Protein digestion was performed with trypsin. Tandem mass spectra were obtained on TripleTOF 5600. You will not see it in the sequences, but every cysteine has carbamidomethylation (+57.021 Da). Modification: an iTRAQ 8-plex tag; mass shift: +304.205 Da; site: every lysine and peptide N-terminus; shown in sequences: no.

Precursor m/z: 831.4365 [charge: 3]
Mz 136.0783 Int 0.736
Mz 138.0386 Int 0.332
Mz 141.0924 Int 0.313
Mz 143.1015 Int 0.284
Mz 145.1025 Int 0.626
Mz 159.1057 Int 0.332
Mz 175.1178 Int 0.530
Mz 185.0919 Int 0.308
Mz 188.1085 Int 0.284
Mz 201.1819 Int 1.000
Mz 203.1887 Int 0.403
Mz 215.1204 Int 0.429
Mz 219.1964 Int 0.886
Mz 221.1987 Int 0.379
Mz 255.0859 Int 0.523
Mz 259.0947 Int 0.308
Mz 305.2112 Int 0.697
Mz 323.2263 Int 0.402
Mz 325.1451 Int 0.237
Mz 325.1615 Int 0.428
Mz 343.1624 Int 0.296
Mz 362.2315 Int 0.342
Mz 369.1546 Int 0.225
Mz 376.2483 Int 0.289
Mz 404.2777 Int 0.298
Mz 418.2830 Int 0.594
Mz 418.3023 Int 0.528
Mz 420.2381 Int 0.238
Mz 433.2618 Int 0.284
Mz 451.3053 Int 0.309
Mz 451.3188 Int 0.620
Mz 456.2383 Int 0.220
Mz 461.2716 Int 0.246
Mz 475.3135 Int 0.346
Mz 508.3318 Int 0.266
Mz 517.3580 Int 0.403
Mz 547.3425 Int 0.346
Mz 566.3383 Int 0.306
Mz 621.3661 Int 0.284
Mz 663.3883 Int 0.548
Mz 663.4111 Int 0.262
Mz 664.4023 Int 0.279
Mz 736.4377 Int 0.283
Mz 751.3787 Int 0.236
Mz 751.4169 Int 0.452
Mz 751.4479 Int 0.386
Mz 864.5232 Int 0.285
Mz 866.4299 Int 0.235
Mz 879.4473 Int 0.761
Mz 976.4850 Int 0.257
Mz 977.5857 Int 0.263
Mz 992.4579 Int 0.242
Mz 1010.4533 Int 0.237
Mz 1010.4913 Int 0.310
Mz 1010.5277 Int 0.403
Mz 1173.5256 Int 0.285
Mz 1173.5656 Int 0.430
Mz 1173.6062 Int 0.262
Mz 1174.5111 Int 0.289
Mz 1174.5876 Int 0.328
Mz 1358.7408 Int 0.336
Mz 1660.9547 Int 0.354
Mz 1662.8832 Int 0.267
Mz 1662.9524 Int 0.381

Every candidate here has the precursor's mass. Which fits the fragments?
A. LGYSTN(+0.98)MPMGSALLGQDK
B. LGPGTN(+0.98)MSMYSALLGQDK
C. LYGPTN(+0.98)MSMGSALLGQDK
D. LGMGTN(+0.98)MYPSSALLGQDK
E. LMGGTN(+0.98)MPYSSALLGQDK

D; LGMGTN(+0.98)MYPSSALLGQDK.

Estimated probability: 0.98
Fragment ions: 136.0783 imm(Y); 305.2112 cleaved tag; 343.1624 internal-PSSA; 418.3023 b1; 451.3188 y1; 475.3135 b2; 566.3383 y2; 663.3883 b4; 751.4169 y4; 864.5232 y5; 879.4473 b6; 977.5857 y6; 1010.4913 b7; 1173.5656 b8